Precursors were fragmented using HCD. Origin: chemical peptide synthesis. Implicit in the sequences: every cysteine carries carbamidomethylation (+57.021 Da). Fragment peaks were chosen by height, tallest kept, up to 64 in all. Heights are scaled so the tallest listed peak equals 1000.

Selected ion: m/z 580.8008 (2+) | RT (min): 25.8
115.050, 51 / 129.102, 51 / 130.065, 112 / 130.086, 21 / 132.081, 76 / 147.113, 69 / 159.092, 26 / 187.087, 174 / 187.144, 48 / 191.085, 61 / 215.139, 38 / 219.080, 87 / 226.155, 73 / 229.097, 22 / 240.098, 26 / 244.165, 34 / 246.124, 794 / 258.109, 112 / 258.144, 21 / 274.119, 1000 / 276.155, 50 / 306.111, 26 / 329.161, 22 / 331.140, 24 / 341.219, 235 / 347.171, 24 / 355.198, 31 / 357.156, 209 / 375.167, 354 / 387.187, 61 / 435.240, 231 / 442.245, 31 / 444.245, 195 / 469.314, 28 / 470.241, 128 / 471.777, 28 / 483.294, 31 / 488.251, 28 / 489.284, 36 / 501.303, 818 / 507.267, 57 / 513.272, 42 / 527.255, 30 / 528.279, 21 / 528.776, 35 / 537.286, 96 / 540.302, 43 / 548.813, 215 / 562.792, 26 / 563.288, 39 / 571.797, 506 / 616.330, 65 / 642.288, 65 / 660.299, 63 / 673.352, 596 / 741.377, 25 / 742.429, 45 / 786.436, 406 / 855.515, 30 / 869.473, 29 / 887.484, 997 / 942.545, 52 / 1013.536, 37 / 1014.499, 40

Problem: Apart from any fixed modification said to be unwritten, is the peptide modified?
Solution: None to report.

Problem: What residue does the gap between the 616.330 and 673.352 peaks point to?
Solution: Observed 57.022, residue mass 57.021, matched to glycine (G).

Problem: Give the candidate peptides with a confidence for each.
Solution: SWTLGDPKEK, 0.99

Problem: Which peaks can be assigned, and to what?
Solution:
y1-H2O 129.102
y1-NH3 130.086
y1 147.113
immonium W 159.092
int TL-CO 187.144
int TL 215.139
int PK 226.155
a2 246.124
y2-H2O 258.144
b2 274.119
y2 276.155
a3 347.171
int PKE 355.198
b3-H2O 357.156
b3 375.167
int TLGD 387.187
y8-H2O++ 435.240
y8++ 444.245
b4-H2O 470.241
y4-H2O 483.294
b4 488.251
y4 501.303
y9-H2O++ 528.279
y9-NH3++ 528.776
y9++ 537.286
prec-H2O++ 571.797
y5 616.330
b6-H2O 642.288
b6 660.299
y6 673.352
y7 786.436
y8-H2O 869.473
y8 887.484

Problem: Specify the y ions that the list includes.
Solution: y1, y2, y4, y5, y6, y7, y8 and y9.

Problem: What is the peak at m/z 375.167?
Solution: m/z 375.167 represents b3, namely the first 3 residues (SWT), charge 1+.

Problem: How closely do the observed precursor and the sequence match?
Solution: From the calculated m/z, 580.8009, an error of -0.3 ppm follows.

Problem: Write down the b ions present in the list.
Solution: b2, b3, b4 and b6.